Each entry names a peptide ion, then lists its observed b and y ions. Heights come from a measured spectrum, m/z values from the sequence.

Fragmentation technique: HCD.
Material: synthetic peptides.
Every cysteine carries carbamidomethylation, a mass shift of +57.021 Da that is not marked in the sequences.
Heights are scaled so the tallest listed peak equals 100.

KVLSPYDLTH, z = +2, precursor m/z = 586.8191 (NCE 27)
156.077 (75) = y1,
228.171 (26) = b2,
257.124 (27) = y2,
341.255 (20) = b3,
370.208 (15) = y3,
373.179 (6) = y6++,
416.695 (2) = y7++,
428.287 (18) = b4,
485.235 (7) = y4,
648.299 (4) = y5,
688.403 (2) = b6,
745.352 (74) = y6,
803.430 (12) = b7,
832.384 (61) = y7,
916.514 (10) = b8,
945.468 (100) = y8,
1017.562 (27) = b9,
1044.536 (36) = y9

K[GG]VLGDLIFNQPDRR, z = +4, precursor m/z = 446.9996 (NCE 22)
311.495 (2) = y7+++,
331.220 (5) = y2,
342.214 (10) = b2,
349.189 (5) = y8+++,
386.884 (1) = y9+++,
393.204 (8) = y6++,
455.298 (3) = b3,
466.738 (100) = y7++,
481.928 (2) = y12+++,
512.319 (1) = b4,
523.281 (42) = y8++,
579.823 (8) = y9++,
627.346 (19) = b5,
637.336 (7) = y10++,
665.847 (30) = y11++,
722.389 (4) = y12++,
740.430 (28) = b6,
853.514 (2) = b7

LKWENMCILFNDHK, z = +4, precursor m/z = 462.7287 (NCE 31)
147.113 (15) = y1,
242.186 (9) = b2,
284.172 (39) = y2,
330.659 (13) = y5++,
336.179 (2) = b5++,
387.201 (28) = y6++,
393.188 (5) = y9+++,
399.199 (11) = y3,
401.699 (6) = b6++,
428.266 (7) = b3,
443.743 (11) = y7++,
481.715 (2) = b7++,
513.242 (38) = y4,
523.758 (16) = y8++,
557.308 (11) = b4,
578.941 (2) = y13+++,
589.278 (2) = y9++,
660.310 (100) = y5,
671.351 (11) = b5,
773.394 (72) = y6,
802.392 (10) = b6,
886.478 (11) = y7,
962.422 (12) = b7,
1046.509 (7) = y8,
1075.506 (2) = b8

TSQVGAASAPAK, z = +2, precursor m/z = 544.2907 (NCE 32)
147.113 (7) = y1,
189.087 (16) = b2,
218.150 (4) = y2,
315.203 (82) = y3,
317.146 (33) = b3,
336.687 (1) = y8++,
386.240 (14) = y4,
416.214 (10) = b4,
450.251 (2) = y10++,
473.272 (18) = y5,
544.309 (25) = y6,
615.346 (12) = y7,
672.367 (100) = y8,
771.436 (41) = y9,
899.495 (7) = y10,
986.527 (1) = y11

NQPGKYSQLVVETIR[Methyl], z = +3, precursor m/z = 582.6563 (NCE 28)
189.135 (5) = y1,
243.109 (21) = b2,
302.219 (1) = y2,
403.266 (7) = y3,
508.762 (2) = b9++,
532.309 (15) = y4,
631.377 (44) = y5,
675.393 (8) = y11++,
703.904 (5) = y12++,
730.446 (23) = y6,
752.430 (100) = y13++,
843.530 (10) = y7,
903.432 (3) = b8,
971.588 (4) = y8,
1016.516 (4) = b9,
1058.620 (10) = y9,
1221.684 (8) = y10

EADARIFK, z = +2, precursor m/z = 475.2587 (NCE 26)
147.113 (100) = y1,
201.087 (18) = b2,
294.181 (27) = y2,
317.705 (55) = y5++,
375.219 (27) = y6++,
410.737 (55) = y7++,
543.252 (18) = b5,
563.366 (9) = y4,
634.404 (45) = y5,
656.336 (27) = b6,
749.430 (100) = y6,
803.405 (64) = b7,
820.468 (27) = y7

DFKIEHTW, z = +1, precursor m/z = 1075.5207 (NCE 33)
205.097 (4) = y1,
263.103 (7) = b2,
306.145 (30) = y2,
391.198 (27) = b3,
443.204 (98) = y3,
504.282 (54) = b4,
572.246 (43) = y4,
633.324 (51) = b5,
685.330 (23) = y5,
770.383 (100) = b6,
813.425 (12) = y6,
871.431 (60) = b7,
960.494 (12) = y7

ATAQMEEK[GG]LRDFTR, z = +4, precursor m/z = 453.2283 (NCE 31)
173.092 (19) = b2,
175.119 (4) = y1,
347.685 (3) = y5++,
372.188 (4) = b4,
404.227 (9) = y6++,
423.235 (9) = y3,
480.242 (2) = y10+++,
503.228 (2) = b5,
522.928 (2) = y11+++,
525.296 (15) = y7++,
538.262 (2) = y4,
545.931 (1) = b13+++,
546.607 (2) = y12+++,
589.817 (37) = y8++,
636.822 (3) = b10++,
654.339 (47) = y9++,
719.859 (100) = y10++,
767.870 (1) = b12++,
783.888 (21) = y11++,
819.407 (4) = y12++

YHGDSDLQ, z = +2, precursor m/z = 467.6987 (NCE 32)
147.076 (100) = y1,
301.130 (51) = b2,
358.151 (8) = b3,
560.210 (8) = b5,
675.237 (69) = b6,
788.321 (23) = b7

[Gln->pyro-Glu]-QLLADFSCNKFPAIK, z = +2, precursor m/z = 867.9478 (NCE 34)
147.113 (40) = y1,
260.197 (33) = y2,
331.234 (12) = y3,
338.207 (86) = b3,
409.245 (28) = b4,
428.287 (100) = y4,
489.266 (5) = y8++,
524.271 (44) = b5,
532.781 (7) = y9++,
575.355 (30) = y5,
606.316 (33) = y10++,
663.829 (11) = y11++,
671.340 (10) = b6,
699.348 (9) = y12++,
703.450 (8) = y6,
755.890 (6) = y13++,
758.372 (8) = b7,
817.493 (14) = y7,
977.524 (17) = y8,
1064.556 (30) = y9,
1211.624 (17) = y10,
1307.609 (26) = b11,
1326.651 (21) = y11,
1397.688 (11) = y12,
1475.699 (9) = b13

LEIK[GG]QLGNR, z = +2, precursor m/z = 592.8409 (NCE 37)
175.119 (16) = y1,
243.134 (64) = b2,
289.162 (6) = y2,
346.183 (56) = y3,
415.236 (14) = y6++,
459.267 (60) = y4,
471.778 (10) = y7++,
587.326 (100) = y5,
598.356 (2) = b4,
829.464 (91) = y6,
942.548 (65) = y7,
1071.591 (19) = y8

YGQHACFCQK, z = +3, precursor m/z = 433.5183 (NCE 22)
147.113 (1) = y1,
221.092 (3) = b2,
243.608 (2) = b4++,
279.127 (1) = b5++,
407.173 (2) = y6++,
435.202 (3) = y3,
475.702 (11) = y7++,
486.210 (1) = b4,
539.732 (6) = y8++,
568.242 (100) = y9++,
582.270 (5) = y4,
742.301 (4) = y5,
813.338 (4) = y6,
950.397 (2) = y7

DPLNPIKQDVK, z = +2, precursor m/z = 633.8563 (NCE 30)
147.113 (5) = y1,
213.087 (30) = b2,
246.181 (12) = y2,
326.171 (16) = b3,
361.208 (1) = y3,
471.274 (37) = y8++,
489.267 (4) = y4,
527.816 (6) = y9++,
576.343 (5) = y10++,
778.446 (1) = b7,
827.499 (1) = y7,
906.504 (1) = b8,
941.541 (100) = y8,
1021.531 (2) = b9,
1054.625 (7) = y9